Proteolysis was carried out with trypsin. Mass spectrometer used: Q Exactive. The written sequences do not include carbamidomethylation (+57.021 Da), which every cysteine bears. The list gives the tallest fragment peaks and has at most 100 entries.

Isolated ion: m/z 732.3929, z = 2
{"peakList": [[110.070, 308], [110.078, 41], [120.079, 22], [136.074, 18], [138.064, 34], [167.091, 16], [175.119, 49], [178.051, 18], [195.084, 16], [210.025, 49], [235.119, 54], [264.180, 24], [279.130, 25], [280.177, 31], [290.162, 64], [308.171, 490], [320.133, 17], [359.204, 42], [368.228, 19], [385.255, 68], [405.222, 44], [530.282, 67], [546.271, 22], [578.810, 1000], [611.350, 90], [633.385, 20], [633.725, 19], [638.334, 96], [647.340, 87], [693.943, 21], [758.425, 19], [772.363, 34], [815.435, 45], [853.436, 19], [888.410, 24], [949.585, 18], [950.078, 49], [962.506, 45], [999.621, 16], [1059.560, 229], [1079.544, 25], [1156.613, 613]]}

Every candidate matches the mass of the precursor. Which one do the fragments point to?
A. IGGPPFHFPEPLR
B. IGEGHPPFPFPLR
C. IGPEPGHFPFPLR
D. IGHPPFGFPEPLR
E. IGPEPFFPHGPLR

Pick D, IGHPPFGFPEPLR. Matches (b and y ions) = 7 for A, 4 for B, 4 for C, 14 for D and 4 for E.

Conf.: near certain
Fragment annotation: 110.070: imm. H; 120.079: imm. F; 175.119: y1; 235.119: HP internal; 280.177: a3; 290.162: b3-H2O; 308.171: b3; 368.228: y3-NH3; 385.255: y3; 405.222: b4; 530.282: y9++; 546.271: PPFGF internal; 578.810: y10++; 611.350: y5; 638.334: y11-H2O++; 647.340: y11++; 758.425: y6; 815.435: y7; 853.436: b8; 962.506: y8; 1059.560: y9; 1156.613: y10